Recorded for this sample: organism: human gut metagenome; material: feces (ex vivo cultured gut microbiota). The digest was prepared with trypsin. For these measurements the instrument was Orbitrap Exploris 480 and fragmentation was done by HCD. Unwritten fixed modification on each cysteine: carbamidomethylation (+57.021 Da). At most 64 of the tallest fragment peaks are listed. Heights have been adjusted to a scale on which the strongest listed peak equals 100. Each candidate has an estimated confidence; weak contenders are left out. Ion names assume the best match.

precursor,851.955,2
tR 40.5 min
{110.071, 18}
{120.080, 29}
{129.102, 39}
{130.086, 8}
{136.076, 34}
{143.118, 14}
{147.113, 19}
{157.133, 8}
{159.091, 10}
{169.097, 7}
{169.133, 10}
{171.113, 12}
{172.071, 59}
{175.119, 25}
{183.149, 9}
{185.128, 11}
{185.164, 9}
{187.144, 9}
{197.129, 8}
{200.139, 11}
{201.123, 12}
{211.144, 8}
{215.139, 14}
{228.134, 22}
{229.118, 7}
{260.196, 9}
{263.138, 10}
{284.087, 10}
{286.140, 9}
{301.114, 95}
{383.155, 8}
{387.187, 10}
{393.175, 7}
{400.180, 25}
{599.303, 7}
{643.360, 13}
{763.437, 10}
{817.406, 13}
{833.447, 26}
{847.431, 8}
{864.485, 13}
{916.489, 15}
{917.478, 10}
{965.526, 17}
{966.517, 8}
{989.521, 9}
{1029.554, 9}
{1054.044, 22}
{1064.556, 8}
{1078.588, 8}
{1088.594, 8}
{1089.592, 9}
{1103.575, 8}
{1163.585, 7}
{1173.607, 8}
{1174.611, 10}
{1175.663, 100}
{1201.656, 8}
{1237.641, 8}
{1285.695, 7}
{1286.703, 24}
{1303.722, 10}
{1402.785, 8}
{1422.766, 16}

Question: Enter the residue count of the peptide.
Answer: 16 residues long.

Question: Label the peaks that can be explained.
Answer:
120.080: imm. F
129.102: y1-H2O
130.086: y1-NH3
143.118: int. AV-CO
147.113: y1
171.113: int. AV
172.071: b2
183.149: int. PL-CO
187.144: int. LT-CO
197.129: int. LT-H2O
200.139: int. VQ-CO
201.123: int. EV-CO
211.144: int. PL
215.139: int. LT
228.134: int. VQ
229.118: int. EV
260.196: y2
284.087: b3-NH3
286.140: int. GEV
301.114: b3
383.155: b4-NH3
400.180: b4
599.303: int. PLTTGE
643.360: y12-H2O++
763.437: y7
864.485: y8
965.526: y9
1175.663: y11
1286.703: y12-NH3
1303.722: y12
1402.785: y13

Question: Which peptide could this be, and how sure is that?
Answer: NGEVQPLTTGEFAVLK - almost certain

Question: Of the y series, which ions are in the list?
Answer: y1, y2, y7, y8, y9, y11, y12 and y13.

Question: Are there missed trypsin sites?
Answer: It has none.

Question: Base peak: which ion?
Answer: m/z 1175.663 is assigned as y11, that is, the last 11 residues (PLTTGEFAVLK), charge 1+.

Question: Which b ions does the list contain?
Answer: b2, b3 and b4.